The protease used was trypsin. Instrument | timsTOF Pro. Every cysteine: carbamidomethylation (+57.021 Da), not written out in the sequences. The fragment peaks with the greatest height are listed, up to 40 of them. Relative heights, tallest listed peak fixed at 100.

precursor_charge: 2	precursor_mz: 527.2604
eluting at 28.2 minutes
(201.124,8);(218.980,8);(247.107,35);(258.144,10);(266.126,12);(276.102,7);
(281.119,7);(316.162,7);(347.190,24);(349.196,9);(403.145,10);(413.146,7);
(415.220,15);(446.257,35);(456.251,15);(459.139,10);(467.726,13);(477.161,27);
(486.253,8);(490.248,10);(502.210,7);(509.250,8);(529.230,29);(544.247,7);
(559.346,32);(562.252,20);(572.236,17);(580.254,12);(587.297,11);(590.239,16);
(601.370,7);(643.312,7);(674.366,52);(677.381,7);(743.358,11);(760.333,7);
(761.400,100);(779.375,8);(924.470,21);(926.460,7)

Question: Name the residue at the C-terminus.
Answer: Lysine, i.e. K.

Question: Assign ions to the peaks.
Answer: [(347.190, "y3 +AEK"), (446.257, "y4 +V"), (559.346, "y5 +L"), (674.366, "y6 +D"), (761.400, "y7 +S"), (924.470, "y8 +Y"), (258.144, "y2-H2O"), (477.161, "b4-H2O"), (590.239, "b5-H2O")]

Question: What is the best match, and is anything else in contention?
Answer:
1. EYSDLVAEK | 0.99